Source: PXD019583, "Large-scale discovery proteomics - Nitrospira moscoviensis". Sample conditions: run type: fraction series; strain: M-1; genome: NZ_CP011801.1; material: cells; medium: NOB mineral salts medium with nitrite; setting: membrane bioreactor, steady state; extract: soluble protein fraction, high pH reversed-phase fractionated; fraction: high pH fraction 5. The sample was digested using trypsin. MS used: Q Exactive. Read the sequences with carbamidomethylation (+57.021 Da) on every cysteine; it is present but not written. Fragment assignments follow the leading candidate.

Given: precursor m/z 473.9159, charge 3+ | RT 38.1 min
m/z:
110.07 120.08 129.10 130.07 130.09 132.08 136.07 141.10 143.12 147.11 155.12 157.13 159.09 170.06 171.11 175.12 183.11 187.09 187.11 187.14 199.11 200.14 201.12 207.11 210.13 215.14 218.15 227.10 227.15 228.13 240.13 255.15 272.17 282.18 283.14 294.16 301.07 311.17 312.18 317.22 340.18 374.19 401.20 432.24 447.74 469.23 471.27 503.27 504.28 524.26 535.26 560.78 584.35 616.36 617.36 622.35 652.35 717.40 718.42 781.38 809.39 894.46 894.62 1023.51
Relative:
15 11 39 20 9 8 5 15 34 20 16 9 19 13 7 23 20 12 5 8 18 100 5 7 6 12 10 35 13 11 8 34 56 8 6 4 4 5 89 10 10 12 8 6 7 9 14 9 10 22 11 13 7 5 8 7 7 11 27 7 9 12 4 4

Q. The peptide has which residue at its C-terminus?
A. R, arginine.

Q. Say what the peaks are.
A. 312.18 y2; 272.17 a2; 175.12 y1; 524.26 y4; 159.09 imm W; 110.07 imm H; 560.78 y9 2+; 374.19 y9 3+; 894.46 y7; 340.18 int(IPE); 469.23 int(PELE); 447.74 y7 2+; 652.35 y5; 781.38 y6; 1023.51 y8; 294.16 y2-H2O

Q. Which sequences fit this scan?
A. WIPELEKPDHR, secure
Another precursor seems to contribute: NITIADVAK/2 at m/z 472.77, with 147.11 y1; 218.15 y2; 228.13 b2; 317.22 y3; 432.24 y4; 616.36 y6; 717.40 y7